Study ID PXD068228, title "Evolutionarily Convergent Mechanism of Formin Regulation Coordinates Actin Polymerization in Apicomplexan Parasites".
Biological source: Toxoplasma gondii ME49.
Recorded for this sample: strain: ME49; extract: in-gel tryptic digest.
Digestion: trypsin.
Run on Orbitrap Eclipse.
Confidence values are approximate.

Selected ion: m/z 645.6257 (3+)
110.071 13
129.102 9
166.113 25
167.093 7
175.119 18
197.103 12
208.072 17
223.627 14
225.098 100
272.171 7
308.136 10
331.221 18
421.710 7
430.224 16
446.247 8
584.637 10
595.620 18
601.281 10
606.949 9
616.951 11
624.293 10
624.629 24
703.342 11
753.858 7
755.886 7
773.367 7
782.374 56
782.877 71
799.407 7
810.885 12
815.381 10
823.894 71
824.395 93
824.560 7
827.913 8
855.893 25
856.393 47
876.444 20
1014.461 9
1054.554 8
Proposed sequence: SHM(+15.99)GTSSSLGDQLGDDRR
Confidence: 90%
Mods: oxidation on M3
Calculated mass: 1933.8548 Da
Mass error: +0.2 ppm
Share of listed intensity explained: 77%
Precursor neutral mass: 1933.855 Da
Order not shown by the fragments: S1-H2, S6-D11, Q12-D15
Peak assignments:
110.071 immonium H
166.113 y(2)^2+
175.119 y(1)
197.103 a(2)
223.627 y(3)^2+
225.098 b(2)
308.136 b(3)-CH4SO
331.221 y(2)
421.710 y(7)-NH3^2+
430.224 y(7)^2+
446.247 y(3)
624.293 prec-CH4SO^3+
703.342 y(13)^2+
753.858 y(14)^2+
773.367 y(15)-H2O^2+
782.374 y(15)^2+
782.877 y(15)^2+ M+1
823.894 y(16)-CH4SO^2+
824.395 y(16)-CH4SO^2+ M+1
855.893 y(16)^2+
856.393 y(16)^2+ M+1
1014.461 y(9)-NH3